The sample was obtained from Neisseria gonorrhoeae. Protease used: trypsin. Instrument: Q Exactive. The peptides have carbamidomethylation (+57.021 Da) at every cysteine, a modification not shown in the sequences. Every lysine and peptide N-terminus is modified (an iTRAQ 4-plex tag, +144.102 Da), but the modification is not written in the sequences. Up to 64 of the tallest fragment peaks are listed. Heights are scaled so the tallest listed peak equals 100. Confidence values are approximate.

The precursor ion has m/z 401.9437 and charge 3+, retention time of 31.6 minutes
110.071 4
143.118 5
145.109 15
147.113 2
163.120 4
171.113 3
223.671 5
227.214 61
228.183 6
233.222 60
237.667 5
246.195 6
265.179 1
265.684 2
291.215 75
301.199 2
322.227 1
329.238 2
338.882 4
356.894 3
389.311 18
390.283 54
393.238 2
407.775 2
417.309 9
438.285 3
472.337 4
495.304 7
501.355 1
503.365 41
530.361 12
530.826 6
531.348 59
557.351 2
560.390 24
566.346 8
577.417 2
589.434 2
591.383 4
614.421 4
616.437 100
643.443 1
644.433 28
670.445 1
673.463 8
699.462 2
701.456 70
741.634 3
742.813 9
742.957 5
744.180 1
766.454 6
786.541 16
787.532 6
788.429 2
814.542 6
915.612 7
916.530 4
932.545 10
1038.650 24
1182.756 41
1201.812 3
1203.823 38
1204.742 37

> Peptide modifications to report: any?
No modifications to list.

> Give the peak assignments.
291.215 = y1 +K; 390.283 = y2 +V; 503.365 = y3 +L; 560.390 = y4 +G; 673.463 = y5 +L; 417.309 = b1 +K; 237.667 = b2++ +G; 531.348 = b3 +G; 644.433 = b4 +L; 701.456 = b5 +G; 814.542 = b6 +L; 407.775 = b6++; 389.311 = a1; 616.437 = a4; 786.541 = a6; 1203.823 = p; 143.118 = internal GL-CO; 171.113 = internal GL; 145.109 = intact tag

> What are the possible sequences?
KGGLGLVK
Probability: 0.99

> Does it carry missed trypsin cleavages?
1: after K1.

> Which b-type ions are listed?
b1, b2, b3, b4, b5 and b6.

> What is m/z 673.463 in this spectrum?
The ion y5 gives the peak at m/z 673.463; it corresponds to the last 5 residues (LGLVK), charge 1+.